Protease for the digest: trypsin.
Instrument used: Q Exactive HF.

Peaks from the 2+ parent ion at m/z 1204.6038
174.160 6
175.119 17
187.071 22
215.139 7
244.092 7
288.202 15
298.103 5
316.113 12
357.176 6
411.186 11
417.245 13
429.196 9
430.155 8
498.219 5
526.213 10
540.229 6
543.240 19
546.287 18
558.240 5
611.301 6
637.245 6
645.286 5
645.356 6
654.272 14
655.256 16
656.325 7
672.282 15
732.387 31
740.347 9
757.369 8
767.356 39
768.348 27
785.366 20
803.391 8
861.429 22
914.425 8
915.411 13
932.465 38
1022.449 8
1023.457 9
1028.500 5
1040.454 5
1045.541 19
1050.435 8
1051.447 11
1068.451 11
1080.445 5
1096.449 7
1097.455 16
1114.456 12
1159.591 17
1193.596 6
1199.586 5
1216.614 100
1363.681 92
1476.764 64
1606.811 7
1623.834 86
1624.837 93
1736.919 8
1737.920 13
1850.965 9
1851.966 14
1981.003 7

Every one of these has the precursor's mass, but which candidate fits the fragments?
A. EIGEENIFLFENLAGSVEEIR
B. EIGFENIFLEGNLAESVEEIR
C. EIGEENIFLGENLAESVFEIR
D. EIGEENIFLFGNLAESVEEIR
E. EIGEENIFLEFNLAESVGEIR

D, EIGEENIFLFGNLAESVEEIR.

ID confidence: almost certain, 99%
Peak labels: 175.12 y1+, 187.07 internal GE, 215.14 a2+, 244.09 internal EN, 288.20 y2+, 298.10 internal GEE-H2O, 316.11 internal GEE, 357.18 internal ENI, 411.19 b4-H2O+, 417.25 y3+, 429.20 b4+, 430.16 internal GEEN, 540.23 b5-H2O+, 546.29 y4+, 558.24 b5+, 645.36 y5+, 654.27 b6-H2O+, 655.26 b6-NH3+, 672.28 b6+, 732.39 y6+, 757.37 a7+, 767.36 b7-H2O+, 785.37 b7+, 861.43 y7+, 914.43 b8-H2O+, 915.41 b8-NH3+, 932.47 y8+, 1028.50 b9-NH3+, 1045.54 y9+, 1159.59 y10+, 1199.59 y11-NH3+, 1216.61 y11+, 1363.68 y12+, 1606.81 y14-NH3+, 1623.83 y14+, 1624.84 y14+ iso1, 1736.92 y15+, 1737.92 y15+ iso1, 1850.97 y16+, 1851.97 y16+ iso1